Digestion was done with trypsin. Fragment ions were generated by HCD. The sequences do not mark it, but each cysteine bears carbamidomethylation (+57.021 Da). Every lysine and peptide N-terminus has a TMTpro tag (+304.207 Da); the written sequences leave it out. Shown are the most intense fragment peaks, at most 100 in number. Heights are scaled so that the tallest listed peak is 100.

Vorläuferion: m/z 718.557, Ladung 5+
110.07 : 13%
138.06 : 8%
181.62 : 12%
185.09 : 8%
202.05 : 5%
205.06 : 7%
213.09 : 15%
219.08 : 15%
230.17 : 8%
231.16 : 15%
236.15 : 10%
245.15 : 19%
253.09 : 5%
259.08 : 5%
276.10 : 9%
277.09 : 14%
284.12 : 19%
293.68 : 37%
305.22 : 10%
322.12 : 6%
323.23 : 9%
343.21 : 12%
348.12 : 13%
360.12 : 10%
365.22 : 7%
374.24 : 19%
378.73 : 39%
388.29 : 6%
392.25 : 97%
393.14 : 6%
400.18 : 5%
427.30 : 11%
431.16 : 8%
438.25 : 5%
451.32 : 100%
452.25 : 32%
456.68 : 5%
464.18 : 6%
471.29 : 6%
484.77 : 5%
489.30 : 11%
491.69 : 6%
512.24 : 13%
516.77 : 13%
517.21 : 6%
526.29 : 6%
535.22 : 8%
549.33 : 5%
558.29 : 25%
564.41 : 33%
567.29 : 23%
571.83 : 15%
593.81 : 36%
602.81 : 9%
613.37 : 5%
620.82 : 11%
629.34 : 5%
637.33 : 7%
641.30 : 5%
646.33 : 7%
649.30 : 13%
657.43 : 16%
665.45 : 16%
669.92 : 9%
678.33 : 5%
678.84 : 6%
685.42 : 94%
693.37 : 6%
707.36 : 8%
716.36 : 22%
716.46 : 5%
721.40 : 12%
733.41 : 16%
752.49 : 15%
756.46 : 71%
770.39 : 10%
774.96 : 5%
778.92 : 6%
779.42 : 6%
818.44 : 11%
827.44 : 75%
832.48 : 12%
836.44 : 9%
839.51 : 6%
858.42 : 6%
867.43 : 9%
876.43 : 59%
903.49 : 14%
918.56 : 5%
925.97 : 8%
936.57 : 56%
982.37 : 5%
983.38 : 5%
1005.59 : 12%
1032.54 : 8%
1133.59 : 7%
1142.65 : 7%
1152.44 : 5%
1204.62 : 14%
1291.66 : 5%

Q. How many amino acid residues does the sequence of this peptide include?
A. It contains 29 residues.

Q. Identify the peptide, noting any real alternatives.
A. SPPVAM[Oxidation]ETASTGM[Oxidation]AAVPDALDHS[Phospho]PSSTLK (prob. 99%)

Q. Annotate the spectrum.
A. 451.32 is y1 +K | 564.41 is y2 +L | 665.45 is y3 +T | 752.49 is y4 +S | 839.51 is y5 +S | 936.57 is y6 +P | 620.82 is y8²⁺ +HS[Phospho] | 678.33 is y9²⁺ +D | 770.39 is y11²⁺ +AL | 876.43 is y13²⁺ +PD | 925.97 is y14²⁺ +V | 392.25 is b1 +S | 489.30 is b2 +P | 685.42 is b4 +PV | 756.46 is b5 +A | 903.49 is b6 +M[Oxidation] | 1032.54 is b7 +E | 1133.59 is b8 +T | 1204.62 is b9 +A | 1291.66 is b10 +S | 918.56 is y6-H2O | 1005.59 is y7-H3PO4 | 1142.65 is y8-H3PO4 | 571.83 is y8-H3PO4²⁺ | 629.34 is y9-H3PO4²⁺ | 721.40 is y11-H3PO4²⁺ | 778.92 is y12-H3PO4²⁺ | 827.44 is y13-H3PO4²⁺ | 867.43 is y13-H2O²⁺ | 471.29 is b2-H2O | 657.43 is a4 | 185.09 is PS internal | 205.06 is GM[Oxidation] internal | 213.09 is PD internal | 219.08 is AM[Oxidation] internal | 253.09 is DH internal | 259.08 is M[Oxidation]E-H2O internal | 276.10 is GM[Oxidation]A internal | 277.09 is M[Oxidation]E internal | 284.12 is PDA internal | 348.12 is AM[Oxidation]E internal | 365.22 is PPVA internal | 393.14 is STGM[Oxidation] internal | 512.24 is PDALD internal | 641.30 is PPVAM[Oxidation]E internal | 649.30 is PDALDH internal | 110.07 is imm. H | 305.22 is intact tag | 779.42 is y12-H3PO4²⁺ iso1

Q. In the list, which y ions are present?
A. y1, y2, y3, y4, y5, y6, y8, y9, y11, y13 and y14.

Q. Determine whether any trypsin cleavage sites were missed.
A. No.